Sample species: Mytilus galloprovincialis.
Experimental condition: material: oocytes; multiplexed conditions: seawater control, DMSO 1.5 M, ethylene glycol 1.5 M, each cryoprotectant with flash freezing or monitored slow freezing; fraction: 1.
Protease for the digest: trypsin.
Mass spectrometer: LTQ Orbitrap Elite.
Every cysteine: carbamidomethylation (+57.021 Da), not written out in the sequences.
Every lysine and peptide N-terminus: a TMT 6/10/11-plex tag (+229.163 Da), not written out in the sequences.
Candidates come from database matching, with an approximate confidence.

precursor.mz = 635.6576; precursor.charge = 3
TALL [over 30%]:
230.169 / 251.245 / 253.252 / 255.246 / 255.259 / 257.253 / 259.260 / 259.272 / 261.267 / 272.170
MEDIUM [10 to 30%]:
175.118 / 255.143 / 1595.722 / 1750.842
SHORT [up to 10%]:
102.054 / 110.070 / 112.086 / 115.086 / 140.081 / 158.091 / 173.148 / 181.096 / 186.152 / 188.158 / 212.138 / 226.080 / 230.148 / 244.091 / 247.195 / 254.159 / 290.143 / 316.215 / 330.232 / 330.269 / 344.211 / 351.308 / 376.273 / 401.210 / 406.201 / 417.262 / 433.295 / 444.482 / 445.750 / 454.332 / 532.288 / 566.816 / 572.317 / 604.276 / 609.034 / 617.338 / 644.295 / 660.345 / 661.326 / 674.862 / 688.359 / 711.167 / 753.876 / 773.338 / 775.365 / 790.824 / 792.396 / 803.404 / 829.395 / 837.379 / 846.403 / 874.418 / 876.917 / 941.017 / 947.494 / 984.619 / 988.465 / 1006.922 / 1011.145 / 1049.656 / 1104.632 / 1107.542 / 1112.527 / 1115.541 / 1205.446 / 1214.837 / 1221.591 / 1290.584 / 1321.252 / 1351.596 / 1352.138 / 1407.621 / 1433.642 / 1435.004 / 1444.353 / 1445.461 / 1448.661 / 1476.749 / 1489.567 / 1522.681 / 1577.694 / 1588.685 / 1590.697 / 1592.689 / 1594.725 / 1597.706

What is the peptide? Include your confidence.
NTSENKENEEPR, probability 99%

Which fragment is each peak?
y2+ = 272.170; whole tag = 230.169; y1+ = 175.118; y2-NH3+ = 255.143; y5+ = 644.295; b1+ = 344.211; b4+ = 661.326; y1-NH3+ = 158.091; a2+ = 417.262; b3+ = 532.288; b6++ = 566.816; y6+ = 773.338; b5+ = 775.365; b8++ = 688.359; R-NH3 immonium = 112.086; y3+ = 401.210; E immonium = 102.054; a1+ = 316.215; y2-H2O+ = 254.159

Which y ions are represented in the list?
y1, y2, y3, y5 and y6.